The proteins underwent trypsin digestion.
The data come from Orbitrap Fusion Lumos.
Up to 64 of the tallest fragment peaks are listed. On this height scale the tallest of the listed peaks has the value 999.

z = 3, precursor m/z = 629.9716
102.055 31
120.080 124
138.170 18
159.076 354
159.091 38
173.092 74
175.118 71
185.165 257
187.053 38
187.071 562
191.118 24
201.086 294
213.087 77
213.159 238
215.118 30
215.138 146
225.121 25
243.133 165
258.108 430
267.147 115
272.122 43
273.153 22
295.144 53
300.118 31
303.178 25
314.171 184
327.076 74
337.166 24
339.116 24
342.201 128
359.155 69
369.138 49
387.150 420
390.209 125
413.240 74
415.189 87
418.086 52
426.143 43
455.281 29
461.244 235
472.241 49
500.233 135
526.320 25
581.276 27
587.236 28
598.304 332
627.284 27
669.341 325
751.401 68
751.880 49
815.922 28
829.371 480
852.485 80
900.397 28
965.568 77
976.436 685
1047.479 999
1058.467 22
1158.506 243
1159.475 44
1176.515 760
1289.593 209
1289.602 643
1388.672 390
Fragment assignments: 175.118: y1 | 303.178: y2 | 390.209: y3 | 461.244: y4 | 598.304: y5 | 669.341: y6 | 829.371: y7 | 415.189: y7^2 | 976.436: y8 | 1047.479: y9 | 1176.515: y10 | 1289.602: y11 | 1388.672: y12 | 187.071: b2 | 258.108: b3 | 387.150: b4 | 500.233: b5 | 581.276: y5-17 | 1158.506: y10-18 | 369.138: b4-18 | 159.076: a2 | 359.155: a4 | 472.241: a5 | 173.092: internal AE-28 | 185.165: internal IV-28 | 201.086: internal AE | 213.159: internal IV | 215.138: internal EI-28 | 225.121: internal EI-18 | 243.133: internal EI | 272.122: internal AAE | 314.171: internal AEI | 342.201: internal EIV | 413.240: internal AEIV | 102.055: Imm-E | 120.080: Imm-F
Peptide candidates: {"DAAEIVLEAFC(cam)AHASQR": "99%"}
Mods: carbamidomethylation on C11
Chemical formula: C80H126N24O27S
Calculated monoisotopic mass: 1886.8945 Da
Mass error: -0.8 ppm
Intensity explained: 87%
Bonds covered: 15 of 16
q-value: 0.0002
Measured neutral mass: 1886.893 Da